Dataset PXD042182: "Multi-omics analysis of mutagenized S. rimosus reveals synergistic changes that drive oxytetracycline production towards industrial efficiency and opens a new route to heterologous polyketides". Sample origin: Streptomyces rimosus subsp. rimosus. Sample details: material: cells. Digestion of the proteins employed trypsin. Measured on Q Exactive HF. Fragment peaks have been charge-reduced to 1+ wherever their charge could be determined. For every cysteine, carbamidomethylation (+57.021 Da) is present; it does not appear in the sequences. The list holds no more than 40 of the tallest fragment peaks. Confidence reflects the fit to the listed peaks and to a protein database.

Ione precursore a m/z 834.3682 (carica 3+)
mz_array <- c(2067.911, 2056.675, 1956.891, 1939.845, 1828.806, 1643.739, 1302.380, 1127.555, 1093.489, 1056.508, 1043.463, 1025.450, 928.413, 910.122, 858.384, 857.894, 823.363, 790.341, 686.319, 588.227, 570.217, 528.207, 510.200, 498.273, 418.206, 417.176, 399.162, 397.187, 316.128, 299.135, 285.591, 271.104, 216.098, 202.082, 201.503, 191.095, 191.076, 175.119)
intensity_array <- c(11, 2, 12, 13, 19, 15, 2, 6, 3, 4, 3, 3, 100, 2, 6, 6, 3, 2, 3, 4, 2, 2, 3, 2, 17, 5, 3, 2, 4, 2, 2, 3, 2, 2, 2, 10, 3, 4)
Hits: {"SGGNTQQNAGTDQDAKPGSGPDGGER": "strong, 90%"}
Mods: none | Monoisotopic mass: 2500.0811 Da | Error: +0.7 ppm | Bond coverage: 12 of 25 | Protein: NAD-dependent malic enzyme (SRIMR7_13035, A0ABY3YYS3) | Protein's organism: Streptomyces rimosus | Measured neutral mass: 2500.083 Da | Termini: one end was not made by the enzyme | Order taken from the database: S1-G3, G10-D14, P17-D22, G23-E25
Interpreted peaks:
mz,ion
175.12,y1
418.21,y4
928.41,y10
1056.51,y11
1127.56,y12
1643.74,y17
857.89,y18 2+
1828.81,y19
1956.89,y20
1093.49,y22 2+
202.08,b3
316.13,b4
417.18,b5
858.38,b9
1939.85,y20-NH3
2067.91,y21-NH3
399.16,b5-H2O
528.21,b6-NH3
216.10,int(NT)
299.14,int(PGSG)